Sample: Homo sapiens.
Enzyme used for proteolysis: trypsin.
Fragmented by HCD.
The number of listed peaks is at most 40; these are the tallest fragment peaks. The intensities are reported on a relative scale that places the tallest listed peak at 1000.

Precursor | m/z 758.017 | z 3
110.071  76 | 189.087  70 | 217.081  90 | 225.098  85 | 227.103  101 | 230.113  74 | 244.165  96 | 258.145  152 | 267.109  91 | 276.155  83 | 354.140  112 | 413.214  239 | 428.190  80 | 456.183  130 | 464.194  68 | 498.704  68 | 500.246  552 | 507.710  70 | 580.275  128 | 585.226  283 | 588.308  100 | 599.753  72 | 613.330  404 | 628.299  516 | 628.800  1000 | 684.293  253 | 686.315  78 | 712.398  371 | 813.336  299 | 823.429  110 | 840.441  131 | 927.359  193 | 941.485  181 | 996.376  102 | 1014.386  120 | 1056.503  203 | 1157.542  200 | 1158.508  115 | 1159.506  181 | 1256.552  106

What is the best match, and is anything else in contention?
SSSGHEVENSTTDTQVISHEK (0.99)

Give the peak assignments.
immonium H	110.071
ST internal	189.087
TD internal	217.081
SH internal	225.098
TQ internal	230.113
y2-H2O	258.145
HE internal	267.109
y2	276.155
SHE internal	354.140
y3	413.214
a5	428.190
b5	456.183
b9++	464.194
b10-H2O++	498.704
y4	500.246
b10++	507.710
b6	585.226
b12-H2O++	599.753
y5	613.330
b7	684.293
y6	712.398
b8	813.336
y7-NH3	823.429

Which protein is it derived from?
Ankyrin repeat domain-containing protein 12 (ANKRD12, Q6UB98), residues 1613 to 1633.